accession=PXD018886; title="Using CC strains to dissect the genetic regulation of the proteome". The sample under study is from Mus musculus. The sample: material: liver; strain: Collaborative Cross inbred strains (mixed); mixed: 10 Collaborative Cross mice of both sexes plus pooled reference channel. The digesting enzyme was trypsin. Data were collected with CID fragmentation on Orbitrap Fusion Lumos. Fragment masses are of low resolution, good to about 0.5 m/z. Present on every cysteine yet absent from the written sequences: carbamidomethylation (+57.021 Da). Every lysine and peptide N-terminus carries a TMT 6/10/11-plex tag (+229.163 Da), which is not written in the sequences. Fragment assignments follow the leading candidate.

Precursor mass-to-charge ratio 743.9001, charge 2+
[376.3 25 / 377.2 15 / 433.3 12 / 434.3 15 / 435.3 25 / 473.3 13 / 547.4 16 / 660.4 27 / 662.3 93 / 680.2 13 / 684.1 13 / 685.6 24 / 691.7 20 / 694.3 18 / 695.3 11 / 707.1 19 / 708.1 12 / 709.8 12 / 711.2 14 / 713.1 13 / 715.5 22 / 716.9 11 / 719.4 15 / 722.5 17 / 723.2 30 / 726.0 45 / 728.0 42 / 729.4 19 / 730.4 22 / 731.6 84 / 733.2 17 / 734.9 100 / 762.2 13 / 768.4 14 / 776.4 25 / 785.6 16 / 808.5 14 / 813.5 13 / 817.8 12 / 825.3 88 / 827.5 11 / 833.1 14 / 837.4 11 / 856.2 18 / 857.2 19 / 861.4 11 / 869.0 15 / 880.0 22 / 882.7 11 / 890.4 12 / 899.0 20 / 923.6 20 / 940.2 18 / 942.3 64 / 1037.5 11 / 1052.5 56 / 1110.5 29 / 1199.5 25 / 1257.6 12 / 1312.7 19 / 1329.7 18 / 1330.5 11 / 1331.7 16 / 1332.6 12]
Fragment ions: 734.9 = precursor-H2O^2+; 662.3 = b4; 825.3 = y6; 1052.5 = b7; 1110.5 = y9; 776.4 = b5; 435.3 = y3; 1199.5 = b8; 923.6 = b6; 1312.7 = b9; 694.3 = y5-NH3; 547.4 = b3; 377.2 = b1; 434.3 = b2
Assignment: FGIDNFEFIR
Reliability: very strong
Alternatives: none in contention
Calculated monoisotopic mass: 1485.7819 Da | Precursor mass error: +2.5 ppm | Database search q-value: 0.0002 | Source protein: Protein kinase C eta type (Prkch, P23298) | Neutral mass: 1485.786 Da | Order not fixed by the main ion series: none